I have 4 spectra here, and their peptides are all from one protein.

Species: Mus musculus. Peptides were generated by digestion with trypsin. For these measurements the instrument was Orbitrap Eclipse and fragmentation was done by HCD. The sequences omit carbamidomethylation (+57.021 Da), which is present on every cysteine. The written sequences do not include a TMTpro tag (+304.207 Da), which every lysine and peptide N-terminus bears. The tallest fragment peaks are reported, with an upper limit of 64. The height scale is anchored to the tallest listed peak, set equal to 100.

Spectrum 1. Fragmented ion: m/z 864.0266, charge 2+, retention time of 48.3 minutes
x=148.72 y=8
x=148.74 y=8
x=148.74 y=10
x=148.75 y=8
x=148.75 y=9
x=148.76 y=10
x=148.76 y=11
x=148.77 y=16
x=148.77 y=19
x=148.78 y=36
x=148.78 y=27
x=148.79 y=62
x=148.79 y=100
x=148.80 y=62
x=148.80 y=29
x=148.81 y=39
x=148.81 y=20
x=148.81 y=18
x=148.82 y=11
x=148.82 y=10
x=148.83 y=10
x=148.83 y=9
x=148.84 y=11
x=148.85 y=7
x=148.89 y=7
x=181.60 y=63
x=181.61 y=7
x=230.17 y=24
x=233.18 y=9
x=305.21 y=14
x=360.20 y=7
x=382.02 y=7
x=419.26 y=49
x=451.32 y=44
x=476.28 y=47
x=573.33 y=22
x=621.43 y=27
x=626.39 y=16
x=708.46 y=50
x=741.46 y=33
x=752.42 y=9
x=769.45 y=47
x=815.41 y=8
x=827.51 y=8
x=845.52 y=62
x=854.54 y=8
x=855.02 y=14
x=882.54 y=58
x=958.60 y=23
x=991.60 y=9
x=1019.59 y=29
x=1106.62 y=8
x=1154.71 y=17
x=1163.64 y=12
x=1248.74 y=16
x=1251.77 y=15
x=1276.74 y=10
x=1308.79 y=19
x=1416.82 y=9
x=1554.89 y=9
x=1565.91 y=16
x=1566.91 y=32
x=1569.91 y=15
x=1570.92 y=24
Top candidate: NGPPVIHSGIK [99%]
Fragment annotation: [(305.21, "tag ion"), (419.26, "b1"), (451.32, "y1"), (476.28, "b2"), (573.33, "b3"), (621.43, "y3"), (626.39, "y9++"), (708.46, "y4"), (741.46, "a5"), (752.42, "b5-NH3"), (769.45, "b5"), (827.51, "y5-H2O"), (845.52, "y5"), (854.54, "a6"), (855.02, "precursor-H2O++"), (882.54, "b6"), (958.60, "y6"), (991.60, "a7"), (1019.59, "b7"), (1106.62, "b8"), (1154.71, "y8"), (1163.64, "b9"), (1248.74, "a10"), (1251.77, "y9"), (1276.74, "b10"), (1308.79, "y10")]

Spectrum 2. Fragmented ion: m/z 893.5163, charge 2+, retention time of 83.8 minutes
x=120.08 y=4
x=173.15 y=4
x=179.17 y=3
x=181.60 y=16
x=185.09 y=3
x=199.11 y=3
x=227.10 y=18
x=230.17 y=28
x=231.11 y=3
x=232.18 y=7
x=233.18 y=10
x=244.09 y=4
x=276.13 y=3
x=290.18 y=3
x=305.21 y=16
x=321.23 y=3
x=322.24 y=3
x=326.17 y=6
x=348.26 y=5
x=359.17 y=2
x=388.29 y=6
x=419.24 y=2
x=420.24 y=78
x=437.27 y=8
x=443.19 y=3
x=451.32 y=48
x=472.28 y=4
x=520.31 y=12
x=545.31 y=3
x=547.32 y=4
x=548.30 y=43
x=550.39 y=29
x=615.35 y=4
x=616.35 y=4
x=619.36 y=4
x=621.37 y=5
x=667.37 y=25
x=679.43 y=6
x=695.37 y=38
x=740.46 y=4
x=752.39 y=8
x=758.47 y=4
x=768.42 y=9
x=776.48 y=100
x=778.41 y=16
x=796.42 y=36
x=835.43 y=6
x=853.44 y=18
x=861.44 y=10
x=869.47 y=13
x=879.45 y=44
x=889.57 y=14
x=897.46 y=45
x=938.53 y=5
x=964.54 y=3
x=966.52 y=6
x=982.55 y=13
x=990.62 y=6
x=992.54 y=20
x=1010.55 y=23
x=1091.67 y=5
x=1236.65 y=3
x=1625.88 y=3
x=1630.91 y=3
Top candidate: DQFTTLPEVK [99%]
Fragment annotation: [(120.08, "immonium F"), (199.11, "int PE-CO"), (227.10, "int PE"), (276.13, "int QF"), (305.21, "tag ion"), (326.17, "int PEV"), (420.24, "b1"), (451.32, "y1"), (520.31, "a2"), (548.30, "b2"), (550.39, "y2"), (667.37, "a3"), (679.43, "y3"), (695.37, "b3"), (758.47, "y4-H2O"), (768.42, "a4"), (776.48, "y4"), (778.41, "b4-H2O"), (796.42, "b4"), (869.47, "a5"), (879.45, "b5-H2O"), (889.57, "y5"), (897.46, "b5"), (982.55, "a6"), (990.62, "y6"), (992.54, "b6-H2O"), (1010.55, "b6"), (1091.67, "y7"), (1236.65, "b8")]

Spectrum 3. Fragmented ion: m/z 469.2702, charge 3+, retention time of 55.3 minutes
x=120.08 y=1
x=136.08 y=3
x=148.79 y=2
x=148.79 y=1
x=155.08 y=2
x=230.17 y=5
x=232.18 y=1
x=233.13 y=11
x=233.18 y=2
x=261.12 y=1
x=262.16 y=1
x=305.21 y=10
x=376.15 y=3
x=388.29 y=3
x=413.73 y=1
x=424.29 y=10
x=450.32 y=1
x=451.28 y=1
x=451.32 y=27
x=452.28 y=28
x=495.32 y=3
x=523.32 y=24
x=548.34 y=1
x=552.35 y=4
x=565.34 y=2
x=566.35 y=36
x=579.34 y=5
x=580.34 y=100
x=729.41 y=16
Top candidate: FAGPYDK [99%]
Fragment annotation: [(120.08, "immonium F"), (136.08, "immonium Y"), (155.08, "int GP"), (233.13, "int PY-CO"), (261.12, "int PY"), (305.21, "tag ion"), (376.15, "int PYD"), (413.73, "y4++"), (424.29, "a1"), (451.32, "y1"), (452.28, "b1"), (495.32, "a2"), (523.32, "b2"), (548.34, "y2-H2O"), (552.35, "a3"), (566.35, "y2"), (580.34, "b3"), (729.41, "y3")]

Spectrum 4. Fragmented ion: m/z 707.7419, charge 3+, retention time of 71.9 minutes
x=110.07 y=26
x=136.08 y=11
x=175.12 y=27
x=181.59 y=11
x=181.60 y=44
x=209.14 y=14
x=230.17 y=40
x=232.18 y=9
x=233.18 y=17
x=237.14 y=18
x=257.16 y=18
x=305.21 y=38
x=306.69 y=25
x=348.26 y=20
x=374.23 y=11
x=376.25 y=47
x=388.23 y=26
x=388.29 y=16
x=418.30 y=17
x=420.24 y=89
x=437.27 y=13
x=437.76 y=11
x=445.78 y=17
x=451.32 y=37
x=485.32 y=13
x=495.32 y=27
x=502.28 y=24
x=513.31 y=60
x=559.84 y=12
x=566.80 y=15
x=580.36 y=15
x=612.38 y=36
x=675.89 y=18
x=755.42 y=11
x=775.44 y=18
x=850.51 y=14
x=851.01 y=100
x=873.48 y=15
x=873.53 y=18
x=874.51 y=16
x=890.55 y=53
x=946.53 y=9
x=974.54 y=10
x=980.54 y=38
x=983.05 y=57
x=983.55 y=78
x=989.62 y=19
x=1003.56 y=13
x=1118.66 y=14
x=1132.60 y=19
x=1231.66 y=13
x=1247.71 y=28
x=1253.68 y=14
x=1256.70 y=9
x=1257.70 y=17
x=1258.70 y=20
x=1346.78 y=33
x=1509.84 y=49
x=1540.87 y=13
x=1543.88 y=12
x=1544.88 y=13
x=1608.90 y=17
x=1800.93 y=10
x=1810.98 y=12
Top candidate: AHVYVEEVPWKR [99%]
Fragment annotation: [(110.07, "immonium H"), (136.08, "immonium Y"), (175.12, "y1"), (209.14, "int HV-CO"), (237.14, "int HV"), (257.16, "b2++"), (305.21, "tag ion"), (306.69, "b3++"), (348.26, "a1"), (376.25, "b1"), (388.23, "b4++"), (437.27, "y4-NH3++"), (437.76, "b5++"), (445.78, "y4++"), (485.32, "a2"), (495.32, "y5++"), (502.28, "b6++"), (513.31, "b2"), (559.84, "y6++"), (566.80, "b7++"), (612.38, "b3"), (755.42, "y9++"), (775.44, "b4"), (873.48, "y11++"), (873.53, "y4-NH3"), (874.51, "b5"), (890.55, "y4"), (989.62, "y5"), (1003.56, "b6"), (1118.66, "y6"), (1132.60, "b7"), (1231.66, "b8"), (1247.71, "y7"), (1346.78, "y8"), (1509.84, "y9"), (1608.90, "y10")]

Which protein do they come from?
Uricase (Uox, P25688).

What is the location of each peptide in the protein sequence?
AHVYVEEVPWKR (108-119), NGPPVIHSGIK (148-158), DQFTTLPEVK (176-185), FAGPYDK (221-227).

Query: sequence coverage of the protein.
13% of the sequence (40 out of 303 residues).